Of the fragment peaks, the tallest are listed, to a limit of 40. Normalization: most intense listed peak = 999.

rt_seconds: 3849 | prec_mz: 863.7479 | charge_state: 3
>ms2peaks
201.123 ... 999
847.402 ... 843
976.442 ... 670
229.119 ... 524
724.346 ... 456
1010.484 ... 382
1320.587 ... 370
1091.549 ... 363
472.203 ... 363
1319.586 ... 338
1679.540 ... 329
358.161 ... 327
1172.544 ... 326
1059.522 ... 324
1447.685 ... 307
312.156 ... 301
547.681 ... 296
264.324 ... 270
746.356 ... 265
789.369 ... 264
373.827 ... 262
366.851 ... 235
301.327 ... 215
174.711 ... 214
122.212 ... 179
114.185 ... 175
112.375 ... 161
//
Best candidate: DLENVETVIEKEDVETNASNGQR
Confidence: 90%
Not ruled out: none in contention
Formula: C105H173N31O45; Calculated mass: 2588.2202 Da; Intensity explained: 59%; Backbone bonds with an ion: 8 of 22; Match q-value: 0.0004; Residues whose order the peaks leave open: D1-L2, V5-E10, E12-V14, N17-R23
Ions assigned: 201.12 (a2); 847.40 (y8); 976.44 (y9); 229.12 (b2); 724.35 (y13^2+); 1320.59 (y12 M+1); 472.20 (b4); 1319.59 (y12); 358.16 (b3); 1059.52 (y19^2+); 1447.69 (y13); 746.36 (y7)

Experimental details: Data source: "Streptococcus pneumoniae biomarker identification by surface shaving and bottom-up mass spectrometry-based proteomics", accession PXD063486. The origin of the sample is Streptococcus pneumoniae. Surface proteomics of 11 genetically diverse clinical Streptococcus pneumoniae strains, selected by pan-genome analysis, to find species-specific protein and peptide biomarkers for diagnostics and treatment targets. Each strain was surface-shaved with trypsin in three biological replicates and analysed by label-free LC-MS/MS. Sample details: strain: CCUG 17113; material: intact cells (surface-shaved peptides); medium: Columbia agar with 5% horse blood; time: 18 h (stationary phase); extract: trypsin surface shaving; method: Orbitrap Fusion Lumos, DDA. Protease used: trypsin.